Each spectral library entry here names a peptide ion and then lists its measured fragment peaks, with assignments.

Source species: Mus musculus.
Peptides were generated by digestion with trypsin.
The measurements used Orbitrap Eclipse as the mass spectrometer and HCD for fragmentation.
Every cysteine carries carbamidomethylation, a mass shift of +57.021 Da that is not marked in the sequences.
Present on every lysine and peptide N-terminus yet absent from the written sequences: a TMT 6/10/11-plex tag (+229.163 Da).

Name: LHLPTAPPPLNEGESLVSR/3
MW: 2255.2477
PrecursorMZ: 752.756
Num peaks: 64
110.071 30 imm(H)
120.081 12
136.076 7
167.118 5
175.119 12 y1
181.097 11 internal-PT-H2O
181.574 10
183.149 12 internal-LP-CO
199.107 10 internal-PT
211.144 6 internal-LP
227.102 15
230.170 57 intact tag
237.168 6
240.660 5 b2²⁺
248.181 11
251.150 8 internal-HL
252.134 5
297.202 9 b3²⁺
315.259 13 a1
343.254 33 b1
352.181 9
356.145 6
366.178 9
374.239 9
376.276 34
387.247 32 b5-H2O²⁺
396.252 8 b5²⁺
409.758 9
422.766 11 b6-H2O²⁺
431.771 7 b6²⁺
452.318 14 a2
473.328 54
480.313 100 b2
561.335 15 y5
565.402 16 a3
566.296 5
593.397 98 b3
594.291 16
600.814 8 y11²⁺
620.397 6
649.341 46 y12²⁺
697.867 7 y13²⁺
698.434 7
703.354 5
731.349 9
747.399 27 y7
773.487 10 b5-H2O
791.498 11 b5
818.508 7
834.539 10 a6
844.523 7 b6-H2O
862.454 9
862.534 15 b6
876.441 13 y8
877.401 8
990.484 31 y9
1040.464 9
1103.568 16 y10
1153.550 6
1183.600 5 y11-NH3
1200.621 63 y11
1280.649 7 y12-NH3
1297.672 43 y12
1394.726 14 y13
Conf.: confident

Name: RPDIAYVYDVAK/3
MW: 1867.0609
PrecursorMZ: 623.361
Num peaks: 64
110.071 43
120.081 14
136.076 48 imm(Y)
141.102 11
159.092 6
169.097 7
173.149 6
175.119 12
176.159 6
181.573 23
186.153 6
188.159 8
230.170 100 intact tag
248.180 18
263.687 7
273.212 6
288.203 6
299.679 53 b3²⁺
315.259 8
343.254 12
344.249 6
376.276 60 y1
377.742 7
391.740 14 b5²⁺
447.312 41 y2
459.274 26
471.800 33
473.271 23 b6²⁺
487.271 15
489.359 7
506.315 9
508.808 6
522.806 7 b7²⁺
523.307 8 b7²⁺ isotope
535.851 17
546.381 29 y3
581.324 9 b3-NH3
587.324 11
591.812 10
598.350 13 b3
600.355 11
602.013 24
659.465 13
661.408 23 y4
661.850 10 b9²⁺
662.352 16
713.438 6
733.335 11
734.337 16
747.435 8
757.429 7
765.445 6 b5-NH3
782.471 15 b5
823.953 8
824.466 19 y5
862.461 6
917.539 12 a6
927.534 7
945.534 18 b6
1016.611 9
1017.613 10
1088.654 12
1091.664 14
1323.692 6
Conf.: confident

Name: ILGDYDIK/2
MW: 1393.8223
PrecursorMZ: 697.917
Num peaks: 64
173.149 6
175.156 3
176.159 4
181.572 7
181.579 2
186.153 5
188.159 8
215.139 2
230.170 100 intact tag
247.197 2
286.140 2 internal-LGD
315.259 19 a1
330.234 8
342.270 3
343.254 26 b1
358.229 11
376.275 31 y1
386.260 2
423.812 11
428.343 2 a2
451.146 2 internal-GDYD
456.338 10 b2
459.276 5
487.271 14
489.359 29 y2
513.360 3 b3
564.229 3
576.407 2
578.416 2
579.416 2
600.355 6
604.386 5 y3
623.910 2
624.412 3
628.386 20 b4
688.491 2
689.492 4
692.500 5
729.397 5
733.533 3
767.449 11 y4
791.449 3 b5
844.424 16
846.616 3
882.476 2 y5
906.476 24 b6
939.496 10 y6
957.508 3
959.046 2
967.056 3
967.557 7
969.061 8
1019.559 4 b7
1033.683 2
1052.581 13 y7
1059.559 2
1134.730 3
1165.665 4
1222.687 2
1236.700 7
1237.700 10
1239.711 9
1244.619 4
1245.621 8
Conf.: confident

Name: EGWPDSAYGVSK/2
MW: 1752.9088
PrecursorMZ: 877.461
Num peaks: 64
110.071 7
120.081 4
136.076 4 imm(Y)
158.092 3
159.091 3 imm(W)
173.149 6
175.119 6
175.156 2
176.159 5
181.572 5
186.153 6
188.159 8
213.087 4 internal-PD
229.166 3
230.170 100 intact tag
248.180 4
270.108 2
273.212 2
282.108 3 internal-PDS-H2O
300.119 5 internal-PDS
301.243 11
318.123 4
328.254 2
329.238 12
331.217 15 a1
335.149 22
343.161 2
353.145 3
358.228 2
359.212 23 b1
371.156 3 internal-PDSA
376.275 19 y1
388.239 6 a2
416.234 33 b2
448.312 2
463.307 18 y2
473.328 2
476.306 7
506.224 2
558.323 2
562.376 4 y3
574.318 37 a3
589.390 2
602.313 16 b3
619.397 11 y4
646.411 2
662.314 2
703.433 2
782.460 7 y5
814.392 12 b5
835.371 2
853.496 3 y6
901.424 5 b6
940.528 7 y7
944.465 3 a7
972.460 4 b7
1055.556 2 y8
1107.527 2 a8
1135.522 2 b8
1152.607 9 y9
1165.487 3
1192.546 4 b9
1425.636 2
1599.774 2
Conf.: confident